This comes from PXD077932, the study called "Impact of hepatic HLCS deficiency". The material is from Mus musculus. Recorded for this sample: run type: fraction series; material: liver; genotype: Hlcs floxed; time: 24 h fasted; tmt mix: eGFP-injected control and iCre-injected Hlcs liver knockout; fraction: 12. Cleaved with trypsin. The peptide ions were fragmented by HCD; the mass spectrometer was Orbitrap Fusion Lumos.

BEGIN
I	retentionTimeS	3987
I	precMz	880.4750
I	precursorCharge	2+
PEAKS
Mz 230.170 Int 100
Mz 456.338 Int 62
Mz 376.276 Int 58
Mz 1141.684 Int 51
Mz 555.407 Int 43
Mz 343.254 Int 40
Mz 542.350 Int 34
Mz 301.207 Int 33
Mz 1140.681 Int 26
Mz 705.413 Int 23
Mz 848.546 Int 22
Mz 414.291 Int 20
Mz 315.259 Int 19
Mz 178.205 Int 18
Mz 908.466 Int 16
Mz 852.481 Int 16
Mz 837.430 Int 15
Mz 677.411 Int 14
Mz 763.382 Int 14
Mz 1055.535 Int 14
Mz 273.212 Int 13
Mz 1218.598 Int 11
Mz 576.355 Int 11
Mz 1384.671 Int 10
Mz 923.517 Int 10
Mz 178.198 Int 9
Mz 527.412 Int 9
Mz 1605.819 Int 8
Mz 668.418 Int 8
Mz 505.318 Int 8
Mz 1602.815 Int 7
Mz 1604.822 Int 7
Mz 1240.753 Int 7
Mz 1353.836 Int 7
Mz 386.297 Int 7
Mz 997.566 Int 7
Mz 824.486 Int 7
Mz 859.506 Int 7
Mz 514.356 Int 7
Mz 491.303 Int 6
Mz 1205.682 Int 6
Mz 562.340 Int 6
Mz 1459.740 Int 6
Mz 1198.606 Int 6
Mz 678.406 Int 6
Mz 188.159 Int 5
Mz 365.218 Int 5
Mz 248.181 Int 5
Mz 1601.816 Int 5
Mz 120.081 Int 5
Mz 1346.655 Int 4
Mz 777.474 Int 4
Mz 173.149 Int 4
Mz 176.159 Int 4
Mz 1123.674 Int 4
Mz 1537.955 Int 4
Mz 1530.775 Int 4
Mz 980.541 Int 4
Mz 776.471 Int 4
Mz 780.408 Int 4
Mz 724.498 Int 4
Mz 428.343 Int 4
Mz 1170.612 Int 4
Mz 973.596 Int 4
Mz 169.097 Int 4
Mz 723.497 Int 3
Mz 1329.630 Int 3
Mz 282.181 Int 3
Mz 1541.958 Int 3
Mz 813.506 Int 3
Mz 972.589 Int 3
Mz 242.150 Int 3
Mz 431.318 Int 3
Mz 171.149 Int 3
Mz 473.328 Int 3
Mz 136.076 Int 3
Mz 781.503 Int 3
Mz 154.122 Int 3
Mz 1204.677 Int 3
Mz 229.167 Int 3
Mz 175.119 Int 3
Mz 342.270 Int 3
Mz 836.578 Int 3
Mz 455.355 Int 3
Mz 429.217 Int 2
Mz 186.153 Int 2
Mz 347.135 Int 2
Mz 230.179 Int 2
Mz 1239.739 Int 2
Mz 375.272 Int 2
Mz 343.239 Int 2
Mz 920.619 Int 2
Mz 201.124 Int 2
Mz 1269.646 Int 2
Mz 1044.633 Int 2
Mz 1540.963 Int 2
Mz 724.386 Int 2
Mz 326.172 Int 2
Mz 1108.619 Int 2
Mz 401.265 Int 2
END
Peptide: (tmt)-ALQYFAGW(diox)ADK(tmt) (0.90)
Mods: a TMT 6/10/11-plex tag on the N-terminus, dioxidation on W8 and a TMT 6/10/11-plex tag on K11 | Calculated mass: 1758.9347 Da | Precursor error: +0.4 ppm | Explained intensity: 46% | Cleavages seen: 10 of 10 | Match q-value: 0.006 | Taxon: Mus musculus | Neutral mass: 1758.935 Da | Residues the ladder does not order: none
Fragment assignments: 376.276 y1, 491.303 y2, 562.340 y3, 780.408 y4, 837.430 y5, 908.466 y6, 1055.535 y7, 1218.598 y8, 1346.655 y9, 1459.740 y10, 301.207 b1, 414.291 b2, 542.350 b3, 705.413 b4, 852.481 b5, 923.517 b6, 980.541 b7, 1198.606 b8, 1269.646 b9, 1384.671 b10, 763.382 y4-NH3, 1329.630 y9-NH3, 273.212 a1, 386.297 a2, 514.356 a3, 824.486 a5, 1170.612 a8, 347.135 int AGW(diox), 120.081 Imm-F, 136.076 Imm-Y, 230.170 whole tag